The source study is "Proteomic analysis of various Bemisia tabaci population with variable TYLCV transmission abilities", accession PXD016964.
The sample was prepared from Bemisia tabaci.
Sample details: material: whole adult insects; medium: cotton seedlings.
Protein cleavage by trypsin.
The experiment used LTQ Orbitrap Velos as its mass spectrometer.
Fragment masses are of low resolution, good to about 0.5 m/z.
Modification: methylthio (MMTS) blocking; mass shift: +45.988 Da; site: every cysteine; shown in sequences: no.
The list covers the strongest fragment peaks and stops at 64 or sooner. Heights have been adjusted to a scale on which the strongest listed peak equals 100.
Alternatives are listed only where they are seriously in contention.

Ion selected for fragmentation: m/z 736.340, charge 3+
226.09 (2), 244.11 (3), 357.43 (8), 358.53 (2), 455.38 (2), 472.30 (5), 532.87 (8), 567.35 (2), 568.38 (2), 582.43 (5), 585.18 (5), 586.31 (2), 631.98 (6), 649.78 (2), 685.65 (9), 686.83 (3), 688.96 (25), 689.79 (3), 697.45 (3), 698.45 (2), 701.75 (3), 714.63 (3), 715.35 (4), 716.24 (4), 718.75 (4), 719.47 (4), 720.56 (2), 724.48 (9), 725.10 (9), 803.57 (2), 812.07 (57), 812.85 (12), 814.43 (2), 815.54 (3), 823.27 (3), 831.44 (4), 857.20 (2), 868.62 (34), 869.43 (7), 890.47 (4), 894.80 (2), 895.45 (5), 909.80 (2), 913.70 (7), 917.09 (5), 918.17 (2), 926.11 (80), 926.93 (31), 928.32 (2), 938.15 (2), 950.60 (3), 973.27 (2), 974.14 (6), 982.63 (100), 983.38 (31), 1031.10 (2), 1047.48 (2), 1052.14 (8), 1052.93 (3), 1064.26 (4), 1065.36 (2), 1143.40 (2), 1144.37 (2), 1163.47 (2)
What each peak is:
1064.26 y9+
532.87 y9++
1163.47 y10+ +V
582.43 y10++
688.96 y12++ +NV
812.07 y14++ +FV
868.62 y15++ +L
926.11 y16++ +D
982.63 y17++ +L
244.11 b2+ +NE
357.43 b3+ +L
472.30 b4+ +D
585.18 b5+ +L
831.44 b7+ +FV
1143.40 b10+ +NVV
226.09 b2-H2O+
928.32 b8-NH3+
358.53 b3+ isotope
586.31 b5+ isotope
1065.36 y9+ isotope
Best candidate: NELDLFVNVVHCQSCPGIK - 99%
Modifications: only the fixed ones
Molecular formula: C94H151N25O28S4
Matched intensity: 62%
Protein match: Isopropylmalate dehydrogenase-like domain-containing protein (BEMITA_LOCUS13554, A0A9P0F7K2)
Location: 137-155
Protein's organism: Bemisia tabaci
Order not fixed by the main ion series: N1-E2, F6-V7, N8-V9, H11-K19